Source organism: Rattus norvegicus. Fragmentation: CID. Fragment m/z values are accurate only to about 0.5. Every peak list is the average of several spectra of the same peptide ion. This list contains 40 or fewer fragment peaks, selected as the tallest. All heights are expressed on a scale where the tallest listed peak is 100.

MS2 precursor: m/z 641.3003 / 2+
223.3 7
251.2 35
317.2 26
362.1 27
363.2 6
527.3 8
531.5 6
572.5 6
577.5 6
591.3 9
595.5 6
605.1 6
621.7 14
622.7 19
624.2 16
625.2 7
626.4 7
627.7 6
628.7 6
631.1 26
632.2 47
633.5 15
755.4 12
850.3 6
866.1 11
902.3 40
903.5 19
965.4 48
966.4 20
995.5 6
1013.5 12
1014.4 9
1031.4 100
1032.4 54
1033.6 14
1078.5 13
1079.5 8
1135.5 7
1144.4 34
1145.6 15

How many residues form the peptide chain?
Residues: 10.

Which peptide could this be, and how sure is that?
HLEFC[Carbamidomethyl]YDLGK
Certainty: 99%

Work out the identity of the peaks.
| m/z | ion |
|---|---|
| 223.3 | a2+ |
| 251.2 | b2+ |
| 317.2 | y3+ |
| 362.1 | b3-H2O+ |
| 527.3 | b4+ |
| 595.5 | y5+ |
| 632.2 | prec-H2O++ |
| 755.4 | y6+ |
| 850.3 | b6+ |
| 902.3 | y7+ |
| 965.4 | b7+ |
| 966.4 | b7+ isotope |
| 1013.5 | y8-H2O+ |
| 1031.4 | y8+ |
| 1032.4 | y8+ isotope |
| 1078.5 | b8+ |
| 1079.5 | b8+ isotope |
| 1135.5 | b9+ |
| 1144.4 | y9+ |
| 1145.6 | y9+ isotope |

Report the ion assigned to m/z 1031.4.
The ion observed at m/z 1031.4 is y8+. It represents the last 8 residues (EFCYDLGK), charge 1+.

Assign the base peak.
The annotation at m/z 1031.4 is y8+, which stands for the last 8 residues (EFCYDLGK), charge 1+.

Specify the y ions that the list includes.
y3, y5, y6, y7, y8 and y9.